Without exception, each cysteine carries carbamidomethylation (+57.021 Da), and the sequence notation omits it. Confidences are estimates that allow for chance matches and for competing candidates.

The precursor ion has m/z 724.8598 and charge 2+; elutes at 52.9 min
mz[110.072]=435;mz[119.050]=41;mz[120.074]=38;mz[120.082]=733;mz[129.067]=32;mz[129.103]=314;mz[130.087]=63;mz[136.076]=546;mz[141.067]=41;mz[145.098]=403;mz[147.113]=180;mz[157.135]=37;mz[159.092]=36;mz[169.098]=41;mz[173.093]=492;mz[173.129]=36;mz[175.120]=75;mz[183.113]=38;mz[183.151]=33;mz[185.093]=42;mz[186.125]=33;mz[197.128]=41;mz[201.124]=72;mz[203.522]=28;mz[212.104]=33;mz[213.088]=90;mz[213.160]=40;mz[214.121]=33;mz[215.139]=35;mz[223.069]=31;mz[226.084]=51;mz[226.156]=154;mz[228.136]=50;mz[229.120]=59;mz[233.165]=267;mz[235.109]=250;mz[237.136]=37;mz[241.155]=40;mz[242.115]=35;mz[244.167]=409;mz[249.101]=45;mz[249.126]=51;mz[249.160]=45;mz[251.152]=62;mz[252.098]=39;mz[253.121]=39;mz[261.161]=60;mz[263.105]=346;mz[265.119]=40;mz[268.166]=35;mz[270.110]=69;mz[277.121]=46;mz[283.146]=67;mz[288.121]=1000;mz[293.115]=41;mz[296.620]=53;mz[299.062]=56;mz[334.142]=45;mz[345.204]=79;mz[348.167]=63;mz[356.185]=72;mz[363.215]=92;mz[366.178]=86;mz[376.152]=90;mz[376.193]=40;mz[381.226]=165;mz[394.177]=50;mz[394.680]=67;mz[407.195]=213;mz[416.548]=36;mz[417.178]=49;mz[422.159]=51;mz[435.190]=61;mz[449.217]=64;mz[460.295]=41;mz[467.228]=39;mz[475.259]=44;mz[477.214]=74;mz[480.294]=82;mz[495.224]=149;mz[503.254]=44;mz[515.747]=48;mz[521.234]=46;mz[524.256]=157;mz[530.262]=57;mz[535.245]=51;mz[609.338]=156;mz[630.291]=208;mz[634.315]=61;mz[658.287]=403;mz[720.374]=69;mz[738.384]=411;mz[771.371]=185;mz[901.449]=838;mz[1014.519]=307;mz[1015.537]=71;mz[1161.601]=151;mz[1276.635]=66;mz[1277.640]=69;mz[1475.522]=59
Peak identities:
  147.113 y1+
  244.167 y2+
  381.226 y3+
  480.294 y4+
  609.338 y5+
  738.384 y6+
  901.449 y7+
  1014.519 y8+
  1161.601 y9+
  1276.635 y10+
  173.093 b2+
  288.121 b3+
  435.190 b4+
  129.103 y1-H2O+
  130.087 y1-NH3+
  226.156 y2-H2O+
  363.215 y3-H2O+
  720.374 y6-H2O+
  270.110 b3-H2O+
  417.178 b4-H2O+
  530.262 b5-H2O+
  145.098 a2+
  407.195 a4+
  201.124 internal EV-CO
  229.120 internal EV
  233.165 internal FL-CO
  235.109 internal DF-CO
  237.136 internal VH
  261.161 internal FL
  263.105 internal DF
  265.119 internal YE-CO
  293.115 internal YE
  334.142 internal ADF
  348.167 internal EVH-H2O
  366.178 internal EVH
  422.159 internal YEE
  495.224 internal EEVH
  535.245 internal LYEE
  110.072 imm(H)
  120.082 imm(F)
  136.076 imm(Y)
  1277.640 y10+ isotope
Proposed peptide: TADFLYEEVHPK (very strong)
Mods: none
Formula: C67H97N15O21
Calculated mass: 1447.6983 Da
Species: Homo sapiens
Neutral mass: 1447.705 Da
Stretches of unproven order: T1-A2

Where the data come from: Organism(s): Homo sapiens. Peptides were fragmented with HCD.